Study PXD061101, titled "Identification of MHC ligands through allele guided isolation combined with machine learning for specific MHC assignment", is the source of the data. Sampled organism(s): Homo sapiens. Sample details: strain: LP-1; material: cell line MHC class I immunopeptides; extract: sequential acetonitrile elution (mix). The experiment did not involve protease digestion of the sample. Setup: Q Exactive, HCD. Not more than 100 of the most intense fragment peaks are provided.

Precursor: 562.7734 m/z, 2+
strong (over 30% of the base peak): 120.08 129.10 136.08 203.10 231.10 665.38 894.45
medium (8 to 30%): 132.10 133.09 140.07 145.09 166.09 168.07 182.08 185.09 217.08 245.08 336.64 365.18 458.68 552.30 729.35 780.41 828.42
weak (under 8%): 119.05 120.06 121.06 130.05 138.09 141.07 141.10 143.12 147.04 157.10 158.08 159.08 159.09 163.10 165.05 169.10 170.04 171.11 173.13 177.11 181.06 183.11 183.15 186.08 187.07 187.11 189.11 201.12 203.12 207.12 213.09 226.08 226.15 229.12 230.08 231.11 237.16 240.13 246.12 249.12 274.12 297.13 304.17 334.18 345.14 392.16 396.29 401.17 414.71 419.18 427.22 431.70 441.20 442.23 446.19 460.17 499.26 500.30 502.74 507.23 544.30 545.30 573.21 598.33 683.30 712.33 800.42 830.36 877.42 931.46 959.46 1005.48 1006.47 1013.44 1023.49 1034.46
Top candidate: TENDIRVMF (confident, 99%)
Modified residues: none
Molecular formula: C48H77N13O16S
Precursor error: -0.8 ppm
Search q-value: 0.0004
From protein: CUGBP Elav-like family member 1 (CELF1, Q92879)
Protein positions: 120-128
Taxon: Homo sapiens
Precursor neutral mass: 1123.532 Da
Residues whose order the peaks leave open: none
What each peak is: 120.08 immonium F, 166.09 y1, 201.12 internal DI-28, 203.10 a2, 213.09 b2-18, 229.12 internal DI, 230.08 internal ND, 231.10 b2, 297.13 y2, 345.14 b3, 365.18 b6^2, 414.71 b7^2, 460.17 b4, 499.26 internal NDIR, 500.30 internal IRVM, 552.30 y4, 665.38 y5, 712.33 b6-17, 729.35 b6, 780.41 y6, 800.42 a7, 828.42 b7, 877.42 y7-17, 894.45 y7, 931.46 a8, 959.46 b8, 1005.48 y8-18, 1006.47 y8-17, 1023.49 y8